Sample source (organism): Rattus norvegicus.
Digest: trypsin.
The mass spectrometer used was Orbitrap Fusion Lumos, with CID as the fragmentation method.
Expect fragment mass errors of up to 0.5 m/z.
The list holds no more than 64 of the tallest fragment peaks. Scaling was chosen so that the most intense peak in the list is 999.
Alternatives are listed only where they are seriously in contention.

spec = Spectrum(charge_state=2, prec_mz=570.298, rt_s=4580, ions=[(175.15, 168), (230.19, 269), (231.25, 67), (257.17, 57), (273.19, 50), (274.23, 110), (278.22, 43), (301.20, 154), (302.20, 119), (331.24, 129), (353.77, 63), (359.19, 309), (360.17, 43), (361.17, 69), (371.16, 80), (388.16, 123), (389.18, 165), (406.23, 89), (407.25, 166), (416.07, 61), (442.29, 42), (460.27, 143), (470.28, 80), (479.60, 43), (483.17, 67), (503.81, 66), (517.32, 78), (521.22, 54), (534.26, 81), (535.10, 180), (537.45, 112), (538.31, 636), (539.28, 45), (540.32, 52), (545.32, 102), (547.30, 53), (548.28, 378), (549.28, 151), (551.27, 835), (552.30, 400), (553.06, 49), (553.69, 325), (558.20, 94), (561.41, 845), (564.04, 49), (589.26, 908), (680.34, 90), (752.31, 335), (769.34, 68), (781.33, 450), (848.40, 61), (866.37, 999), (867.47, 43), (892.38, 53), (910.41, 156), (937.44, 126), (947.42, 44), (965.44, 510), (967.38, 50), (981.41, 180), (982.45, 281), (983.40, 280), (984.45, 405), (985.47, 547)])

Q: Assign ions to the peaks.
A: 175.15: y1, 257.17: y2-NH3, 274.23: y2, 331.24: a1, 359.19: b1, 360.17: b1 isotope, 371.16: y3-NH3, 388.16: y3, 442.29: b2-H2O, 460.27: b2, 534.26: y4-NH3, 551.27: y4, 552.30: y4 isotope, 561.41: p-H2O++, 589.26: b3, 680.34: y5, 752.31: b4, 781.33: y6, 848.40: b5-H2O, 866.37: b5, 867.47: b5 isotope, 937.44: a6, 947.42: b6-H2O, 965.44: b6

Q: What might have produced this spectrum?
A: (tmt)-ETEYNVR [confident, 99%]

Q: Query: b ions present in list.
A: b1, b2, b3, b4, b5 and b6.

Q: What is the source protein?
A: Arginase-1 (Arg1, P07824), residues 42 to 48.

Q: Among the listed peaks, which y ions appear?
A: y1, y2, y3, y4, y5 and y6.